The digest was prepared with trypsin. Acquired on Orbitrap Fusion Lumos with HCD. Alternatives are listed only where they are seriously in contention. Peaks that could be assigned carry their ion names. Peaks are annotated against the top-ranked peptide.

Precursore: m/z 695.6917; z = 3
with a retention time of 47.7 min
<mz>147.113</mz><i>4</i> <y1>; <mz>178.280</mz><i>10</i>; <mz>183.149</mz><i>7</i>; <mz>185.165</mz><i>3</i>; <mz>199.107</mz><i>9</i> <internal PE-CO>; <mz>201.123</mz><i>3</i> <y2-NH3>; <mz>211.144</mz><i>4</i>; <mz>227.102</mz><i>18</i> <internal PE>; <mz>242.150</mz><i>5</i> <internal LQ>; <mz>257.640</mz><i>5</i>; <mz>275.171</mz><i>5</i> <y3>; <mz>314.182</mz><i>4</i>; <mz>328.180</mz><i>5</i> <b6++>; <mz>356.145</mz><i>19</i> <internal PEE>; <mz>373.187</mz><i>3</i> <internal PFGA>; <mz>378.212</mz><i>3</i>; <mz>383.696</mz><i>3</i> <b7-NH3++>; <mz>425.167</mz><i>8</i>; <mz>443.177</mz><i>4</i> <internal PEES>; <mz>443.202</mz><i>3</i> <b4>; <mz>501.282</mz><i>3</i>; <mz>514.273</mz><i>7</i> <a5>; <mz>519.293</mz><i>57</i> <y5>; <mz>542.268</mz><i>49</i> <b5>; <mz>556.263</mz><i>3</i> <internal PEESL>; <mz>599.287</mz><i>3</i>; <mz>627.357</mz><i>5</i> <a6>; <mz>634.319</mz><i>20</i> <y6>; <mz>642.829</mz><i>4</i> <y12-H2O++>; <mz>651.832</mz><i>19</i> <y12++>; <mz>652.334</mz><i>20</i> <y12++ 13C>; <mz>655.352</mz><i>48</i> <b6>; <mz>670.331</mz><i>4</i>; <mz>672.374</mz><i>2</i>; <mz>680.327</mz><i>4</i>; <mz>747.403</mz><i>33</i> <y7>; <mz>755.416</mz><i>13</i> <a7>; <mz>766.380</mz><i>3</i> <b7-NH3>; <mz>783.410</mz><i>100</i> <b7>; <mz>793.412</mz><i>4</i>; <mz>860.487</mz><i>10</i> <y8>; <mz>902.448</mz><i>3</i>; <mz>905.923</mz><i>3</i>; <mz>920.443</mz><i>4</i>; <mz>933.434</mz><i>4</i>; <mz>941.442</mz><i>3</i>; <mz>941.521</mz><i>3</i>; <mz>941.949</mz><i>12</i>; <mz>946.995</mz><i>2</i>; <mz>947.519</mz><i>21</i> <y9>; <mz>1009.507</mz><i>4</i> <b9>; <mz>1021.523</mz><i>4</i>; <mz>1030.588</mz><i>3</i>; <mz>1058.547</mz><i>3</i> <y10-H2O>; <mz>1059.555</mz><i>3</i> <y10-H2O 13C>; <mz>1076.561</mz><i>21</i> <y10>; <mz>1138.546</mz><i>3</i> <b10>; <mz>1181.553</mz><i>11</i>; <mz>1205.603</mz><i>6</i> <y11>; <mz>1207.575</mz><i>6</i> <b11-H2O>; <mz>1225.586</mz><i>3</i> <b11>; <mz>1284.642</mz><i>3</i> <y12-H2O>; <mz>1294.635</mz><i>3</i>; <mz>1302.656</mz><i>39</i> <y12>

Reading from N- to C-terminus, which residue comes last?
The residue is lysine (K).

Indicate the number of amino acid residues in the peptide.
Residue count: 19.

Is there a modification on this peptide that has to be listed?
No, none to report.

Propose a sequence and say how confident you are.
DRGNVLQPEESLLDPFGAK - almost certain, 99%

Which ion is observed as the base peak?
m/z 783.410: b7, the first 7 residues (DRGNVLQ), charge 1+.

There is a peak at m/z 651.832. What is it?
m/z 651.832 corresponds to y12++, i.e. the last 12 residues (PEESLLDPFGAK), charge 2+.